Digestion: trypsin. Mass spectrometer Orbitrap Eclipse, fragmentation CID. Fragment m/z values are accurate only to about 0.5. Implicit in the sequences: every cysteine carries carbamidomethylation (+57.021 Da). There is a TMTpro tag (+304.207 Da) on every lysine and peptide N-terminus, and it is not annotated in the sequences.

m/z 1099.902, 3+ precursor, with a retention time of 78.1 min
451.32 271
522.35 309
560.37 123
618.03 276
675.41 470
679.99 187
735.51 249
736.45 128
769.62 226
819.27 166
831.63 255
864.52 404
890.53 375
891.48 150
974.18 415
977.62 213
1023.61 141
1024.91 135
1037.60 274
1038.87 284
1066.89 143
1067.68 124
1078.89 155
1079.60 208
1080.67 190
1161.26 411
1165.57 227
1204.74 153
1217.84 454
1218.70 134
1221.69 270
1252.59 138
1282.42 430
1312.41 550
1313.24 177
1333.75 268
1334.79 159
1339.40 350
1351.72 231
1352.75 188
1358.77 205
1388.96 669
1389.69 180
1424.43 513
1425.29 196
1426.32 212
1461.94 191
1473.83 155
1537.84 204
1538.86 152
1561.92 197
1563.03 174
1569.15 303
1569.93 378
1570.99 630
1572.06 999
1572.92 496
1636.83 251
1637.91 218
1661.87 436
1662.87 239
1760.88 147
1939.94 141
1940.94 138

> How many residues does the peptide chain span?
Number of residues: 25.

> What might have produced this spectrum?
AALDSGAFQSVWVSTDHDEIENVAK
Certainty: near certain, 99%

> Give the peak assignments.
| m/z | ion |
|---|---|
| 1388.96 | b23(2+) |
| 1312.41 | y21(2+) |
| 1424.43 | b24(2+) |
| 675.41 | b4 |
| 1217.84 | b20(2+) |
| 1661.87 | y12 |
| 1282.42 | b21(2+) |
| 974.18 | y14(2+) |
| 1161.26 | b19(2+) |
| 864.52 | y5 |
| 890.53 | b7 |
| 1339.40 | b22(2+) |
| 522.35 | y2 |
| 1038.87 | b17(2+) |
| 1037.60 | b8 |
| 451.32 | y1 |
| 1221.69 | y8 |
| 1333.75 | b11-H2O |
| 831.63 | y12(2+) |
| 1636.83 | b13 |
| 735.51 | y4 |
| 1662.87 | y12 iso1 |
| 1351.72 | b11 |
| 1165.57 | b9 |
| 769.62 | b12(2+) |
| 1637.91 | b13 iso1 |
| 977.62 | y6 |
| 1426.32 | y23(2+) |
| 1358.77 | y9 |
| 1537.84 | b12 |
| 1461.94 | y24(2+) |
| 1352.75 | b11 iso1 |
| 679.99 | y9(2+) |
| 819.27 | b13(2+) or b6 |
| 1334.79 | b11-H2O iso1 |
| 1473.83 | y10 |
| 1204.74 | y18(2+) |
| 1538.86 | b12 iso1 |
| 891.48 | b7 iso1 |
| 1760.88 | y13 |
| 1066.89 | y16(2+) |
| 1939.94 | b16 |
| 1023.61 | y15(2+) |
| 1252.59 | b10 |
| 1940.94 | b16 iso1 |
| 736.45 | y4 iso1 |
| 560.37 | b3 |

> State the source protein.
N-acylneuraminate cytidylyltransferase (CMAS, Q8NFW8), residues 78 to 102.

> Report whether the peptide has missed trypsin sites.
Missed cleavages: none.